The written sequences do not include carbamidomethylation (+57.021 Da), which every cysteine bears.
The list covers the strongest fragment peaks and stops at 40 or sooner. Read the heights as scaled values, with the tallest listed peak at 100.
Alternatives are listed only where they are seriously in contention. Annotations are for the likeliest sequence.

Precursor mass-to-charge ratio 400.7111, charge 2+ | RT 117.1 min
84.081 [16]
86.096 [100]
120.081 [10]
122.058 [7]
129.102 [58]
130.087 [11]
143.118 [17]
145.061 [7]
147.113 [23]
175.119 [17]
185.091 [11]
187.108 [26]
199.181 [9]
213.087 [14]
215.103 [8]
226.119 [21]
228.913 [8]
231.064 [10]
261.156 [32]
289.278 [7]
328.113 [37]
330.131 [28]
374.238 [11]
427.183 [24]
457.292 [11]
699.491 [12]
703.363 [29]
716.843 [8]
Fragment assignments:
84.081 → K-NH3 immonium
86.096 → L/I immonium
129.102 → y1-H2O
130.087 → y1-NH3
147.113 → y1
185.091 → a2
187.108 → int DV-CO
213.087 → b2
215.103 → int DV
261.156 → y2
328.113 → b3
330.131 → int DDV
374.238 → y3
427.183 → b4
703.363 → y6
Sequences that fit:
1) PDDVINK [very strong, 99%]
Molecular formula: C34H57N9O13 | Calculated monoisotopic mass: 799.4076 Da | Taxon: Cupriavidus metallidurans | Order not shown by the fragments: none

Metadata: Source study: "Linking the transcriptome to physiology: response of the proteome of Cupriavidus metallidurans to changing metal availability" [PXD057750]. Sample origin: Cupriavidus metallidurans CH34. Sample details: medium: Tris-buffered mineral salt medium with sodium gluconate. The digestion used trypsin. Instrument used: Orbitrap Exploris 480. Fragmentation used: HCD.